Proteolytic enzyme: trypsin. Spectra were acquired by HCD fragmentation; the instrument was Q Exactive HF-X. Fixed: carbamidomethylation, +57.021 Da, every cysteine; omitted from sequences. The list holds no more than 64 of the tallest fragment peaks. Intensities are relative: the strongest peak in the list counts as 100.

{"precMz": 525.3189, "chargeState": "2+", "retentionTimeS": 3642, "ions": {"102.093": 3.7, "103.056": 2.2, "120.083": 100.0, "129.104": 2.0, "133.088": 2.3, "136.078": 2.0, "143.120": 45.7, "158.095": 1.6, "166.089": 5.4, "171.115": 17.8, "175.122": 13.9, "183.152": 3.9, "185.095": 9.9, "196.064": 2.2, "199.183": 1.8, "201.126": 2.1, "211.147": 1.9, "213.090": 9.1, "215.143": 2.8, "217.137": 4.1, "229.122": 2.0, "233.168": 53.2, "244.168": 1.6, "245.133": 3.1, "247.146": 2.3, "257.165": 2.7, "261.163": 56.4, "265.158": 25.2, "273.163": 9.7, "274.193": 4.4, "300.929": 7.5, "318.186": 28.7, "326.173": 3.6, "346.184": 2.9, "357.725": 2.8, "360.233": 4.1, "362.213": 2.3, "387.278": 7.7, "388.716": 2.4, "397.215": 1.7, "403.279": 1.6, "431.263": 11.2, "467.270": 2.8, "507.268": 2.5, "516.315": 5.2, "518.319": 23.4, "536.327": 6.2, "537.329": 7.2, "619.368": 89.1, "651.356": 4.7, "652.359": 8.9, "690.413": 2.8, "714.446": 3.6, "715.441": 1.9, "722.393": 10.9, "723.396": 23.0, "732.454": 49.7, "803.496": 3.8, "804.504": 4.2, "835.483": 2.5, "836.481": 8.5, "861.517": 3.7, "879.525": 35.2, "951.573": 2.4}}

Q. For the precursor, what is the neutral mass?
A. First m/z − 1.00728, then × 2: 1048.623 Da.

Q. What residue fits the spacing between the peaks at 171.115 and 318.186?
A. The spacing comes out at 147.071. That corresponds to phenylalanine (F), residue mass 147.068.

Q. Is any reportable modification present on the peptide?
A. No, none.

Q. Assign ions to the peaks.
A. 175.12 = y1, 274.19 = y2, 387.28 = y3, 518.32 = y4, 619.37 = y5, 732.45 = y6, 879.53 = y7, 171.12 = b2, 318.19 = b3, 158.10 = y1-NH3, 257.17 = y2-NH3, 714.45 = y6-H2O, 357.73 = y6-H2O(2+), 861.52 = y7-H2O, 431.26 = y7-H2O(2+), 143.12 = a2, 516.32 = precursor-H2O(2+), 215.14 = internal-LT, 233.17 = internal-LF-CO, 261.16 = internal-LF, 346.18 = internal-LTM, 362.21 = internal-FLT, 120.08 = imm F

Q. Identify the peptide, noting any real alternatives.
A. {"GLFLTMIVR": 0.99}

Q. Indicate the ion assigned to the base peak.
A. The peak at m/z 120.083 is assigned to imm F, which represents the immonium ion of phenylalanine.

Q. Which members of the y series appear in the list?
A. y1, y2, y3, y4, y5, y6 and y7.

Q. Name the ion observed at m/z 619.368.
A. Ion y5 is the peak at m/z 619.368: the last 5 residues (TMIVR), charge 1+.

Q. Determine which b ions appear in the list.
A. b2 and b3.